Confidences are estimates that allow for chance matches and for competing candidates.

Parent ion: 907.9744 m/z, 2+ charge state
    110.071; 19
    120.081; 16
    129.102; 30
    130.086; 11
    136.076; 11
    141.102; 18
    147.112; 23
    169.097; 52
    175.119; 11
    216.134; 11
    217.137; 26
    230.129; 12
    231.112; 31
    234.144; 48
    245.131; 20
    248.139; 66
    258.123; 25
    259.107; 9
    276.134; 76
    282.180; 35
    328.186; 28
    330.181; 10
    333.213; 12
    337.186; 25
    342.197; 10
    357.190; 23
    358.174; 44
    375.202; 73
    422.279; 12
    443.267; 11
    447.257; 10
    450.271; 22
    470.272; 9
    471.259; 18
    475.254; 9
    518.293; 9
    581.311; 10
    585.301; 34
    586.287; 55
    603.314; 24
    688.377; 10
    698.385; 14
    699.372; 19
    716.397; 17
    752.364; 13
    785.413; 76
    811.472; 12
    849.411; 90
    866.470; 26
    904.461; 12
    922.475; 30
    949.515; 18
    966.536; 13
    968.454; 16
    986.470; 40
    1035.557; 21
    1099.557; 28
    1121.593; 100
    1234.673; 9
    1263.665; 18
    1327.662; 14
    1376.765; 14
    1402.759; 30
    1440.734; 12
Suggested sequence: QFVLDIIHPSM(+15.99)ANVSK [confident]
Matched intensity: 69%
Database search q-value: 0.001
Precursor neutral mass: 1813.934 Da
Identified fragments:
849.411	y8
276.134	b2
785.413	y8-CH4SO
375.202	b3
248.139	a2
586.287	b5-NH3
234.144	y2
358.174	b3-NH3
986.470	y9
585.301	b5-H2O
922.475	y9-CH4SO
129.102	y1-H2O
328.186	int VLD
1099.557	y10
258.123	b2-H2O
603.314	b5
357.190	b3-H2O
147.112	y1
1035.557	y10-CH4SO
110.071	imm(H)
699.372	b6-NH3
949.515	b8-NH3
471.259	b4-NH3
1263.665	y12-CH4SO
716.397	b6
120.081	imm(F)
968.454	y9-H2O
698.385	b6-H2O
1327.662	y12
752.364	y7
966.536	b8
333.213	y3
1440.734	y13
811.472	b7-H2O
130.086	y1-NH3
216.134	y2-H2O
447.257	y4
518.293	y5
470.272	b4-H2O
475.254	b8-NH3++
259.107	b2-NH3

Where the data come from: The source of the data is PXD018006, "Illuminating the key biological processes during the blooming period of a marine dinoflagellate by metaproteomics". Species sampled: Prorocentrum donghaiense. Conditions of this sample: material: cells (field phytoplankton); setting: coastal sea, dinoflagellate bloom area; extract: tryptic peptides, high-pH reversed-phase fraction. Protein cleavage by trypsin. Fragmentation was carried out by HCD, with Q Exactive HF as the instrument.